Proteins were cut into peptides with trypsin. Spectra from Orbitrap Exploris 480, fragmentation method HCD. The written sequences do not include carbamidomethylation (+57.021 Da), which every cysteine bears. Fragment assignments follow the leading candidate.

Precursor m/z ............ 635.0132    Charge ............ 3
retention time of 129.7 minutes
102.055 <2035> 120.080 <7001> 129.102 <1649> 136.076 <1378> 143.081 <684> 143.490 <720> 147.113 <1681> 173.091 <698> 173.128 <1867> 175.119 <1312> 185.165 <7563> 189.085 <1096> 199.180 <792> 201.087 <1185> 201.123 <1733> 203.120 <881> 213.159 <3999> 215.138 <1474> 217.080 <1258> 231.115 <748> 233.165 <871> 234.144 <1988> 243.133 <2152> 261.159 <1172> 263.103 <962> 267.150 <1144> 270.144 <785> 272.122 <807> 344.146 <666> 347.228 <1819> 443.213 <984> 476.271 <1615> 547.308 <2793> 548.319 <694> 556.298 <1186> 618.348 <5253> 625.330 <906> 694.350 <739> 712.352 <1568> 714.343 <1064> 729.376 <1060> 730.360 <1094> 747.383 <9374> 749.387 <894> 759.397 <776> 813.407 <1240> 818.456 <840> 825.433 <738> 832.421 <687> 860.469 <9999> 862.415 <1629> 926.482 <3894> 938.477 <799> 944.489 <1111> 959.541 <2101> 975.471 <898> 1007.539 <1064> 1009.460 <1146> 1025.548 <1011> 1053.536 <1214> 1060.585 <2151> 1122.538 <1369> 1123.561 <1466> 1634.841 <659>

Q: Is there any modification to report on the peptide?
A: No.

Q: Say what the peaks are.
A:
m/z 102.055: immonium E
m/z 129.102: y_1-H2O
m/z 143.081: AA internal
m/z 147.113: y_1
m/z 173.091: EA-CO internal
m/z 173.128: LS-CO internal
m/z 185.165: a_2
m/z 201.087: EA internal
m/z 201.123: LS internal
m/z 213.159: b_2
m/z 215.138: LT internal
m/z 234.144: y_2
m/z 243.133: LE internal
m/z 272.122: EAA internal
m/z 344.146: DDL internal
m/z 347.228: y_3
m/z 443.213: b_4
m/z 476.271: y_4
m/z 547.308: y_5
m/z 556.298: b_5
m/z 618.348: y_6
m/z 712.352: b_7-H2O
m/z 729.376: y_7-H2O
m/z 730.360: b_7
m/z 747.383: y_7
m/z 825.433: b_8-H2O
m/z 860.469: y_8
m/z 926.482: b_9-H2O
m/z 944.489: b_9
m/z 959.541: y_9
m/z 1025.548: b_10-H2O
m/z 1060.585: y_10

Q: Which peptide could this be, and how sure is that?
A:
- IVDDLSSLTVLEAAELSK - confident

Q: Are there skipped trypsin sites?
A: The peptide contains none.

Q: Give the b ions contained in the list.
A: b2, b4, b5, b7 and b9.

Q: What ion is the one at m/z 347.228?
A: That's y_3 at m/z 347.228, in other words the last 3 residues (LSK), charge 1+.